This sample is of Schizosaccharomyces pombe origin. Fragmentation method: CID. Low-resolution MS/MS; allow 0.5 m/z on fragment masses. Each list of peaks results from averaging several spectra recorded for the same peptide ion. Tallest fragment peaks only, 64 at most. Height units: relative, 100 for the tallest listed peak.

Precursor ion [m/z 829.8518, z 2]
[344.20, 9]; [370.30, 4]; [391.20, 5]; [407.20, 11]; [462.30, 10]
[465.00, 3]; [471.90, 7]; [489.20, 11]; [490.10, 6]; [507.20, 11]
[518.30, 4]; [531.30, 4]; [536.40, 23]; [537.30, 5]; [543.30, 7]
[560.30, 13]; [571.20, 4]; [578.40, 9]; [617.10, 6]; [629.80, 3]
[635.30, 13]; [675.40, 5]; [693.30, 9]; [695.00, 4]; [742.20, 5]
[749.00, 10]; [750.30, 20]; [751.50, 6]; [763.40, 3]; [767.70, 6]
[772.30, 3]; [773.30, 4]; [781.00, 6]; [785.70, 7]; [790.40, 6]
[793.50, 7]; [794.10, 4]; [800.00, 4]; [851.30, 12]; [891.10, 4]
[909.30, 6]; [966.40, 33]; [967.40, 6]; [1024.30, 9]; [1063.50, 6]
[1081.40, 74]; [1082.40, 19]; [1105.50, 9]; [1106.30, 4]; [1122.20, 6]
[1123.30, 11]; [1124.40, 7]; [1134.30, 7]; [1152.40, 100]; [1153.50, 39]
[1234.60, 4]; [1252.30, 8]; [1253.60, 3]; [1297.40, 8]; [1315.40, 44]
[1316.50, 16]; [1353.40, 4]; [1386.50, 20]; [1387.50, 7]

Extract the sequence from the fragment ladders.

The precursor sits at m/z 829.8518 with charge 2+, so the neutral mass is 1657.689 Da.

y series, C-terminal end first, starting from the mass of water plus a proton (19.018):
y? 407.20: +388.18 = residues not identified by this step
y? 536.40: +129.20 = E
y? 635.30: +98.90 = V
y? 750.30: +115.00 = D
y? 851.30: +101.00 = T
y? 966.40: +115.10 = D
y? 1081.40: +115.00 = D
y? 1152.40: +71.00 = A
y? 1315.40: +163.00 = Y
y? 1386.50: +71.10 = A
Subtract the last y ion from the whole peptide (MH+): 272.20 = residues not identified by this step

The b series goes from the N-terminus, and its starting value is a proton (1.007):
b? 344.20: +343.19 = residues not identified by this step
b? 507.20: +163.00 = Y
b? 578.40: +71.20 = A
b? 693.30: +114.90 = D
b? 909.30: +216.00 = a gap that could be C + L/I, or D + T, or E + S
b? 1024.30: +115.00 = D
b? 1123.30: +99.00 = V
b? 1353.40: +230.10 = a gap that could be D + D, or E + T, or M + V
Last b ion to whole peptide (MH+, less water): 287.29 = a gap that could be M + R, or T + W

b 1353.40 plus y 407.20 differs from the neutral mass plus two protons by 100.90 = T

These steps get as far as {272.20}AYADDTDVET{287.29}, leaving the gaps open.

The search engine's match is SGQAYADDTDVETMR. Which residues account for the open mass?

272.20: SGQ, 272.112 by calculation
287.29: MR, 287.142 by calculation
The whole peptide comes to 1657.689 Da, against 1657.689 measured.

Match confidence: secure, 99%
What each peak is: 407.20 = y3 +TMR | 536.40 = y4 +E | 635.30 = y5 +V | 750.30 = y6 +D | 851.30 = y7 +T | 966.40 = y8 +D | 1081.40 = y9 +D | 1152.40 = y10 +A | 1315.40 = y11 +Y | 1386.50 = y12 +A | 344.20 = b4 | 507.20 = b5 +Y | 578.40 = b6 +A | 693.30 = b7 +D | 909.30 = b9 +DT | 1024.30 = b10 +D | 1123.30 = b11 +V | 1353.40 = b13 +ET | 1063.50 = y9-H2O | 1297.40 = y11-H2O | 749.00 = y13-H2O^2 | 489.20 = b5-H2O | 560.30 = b6-H2O | 790.40 = b8-H2O | 1105.50 = b11-H2O | 537.30 = y4 M+1 | 967.40 = y8 M+1 | 1082.40 = y9 M+1 | 1124.40 = b11 M+1 | 1153.50 = y10 M+1 | 1316.50 = y11 M+1 | 1387.50 = y12 M+1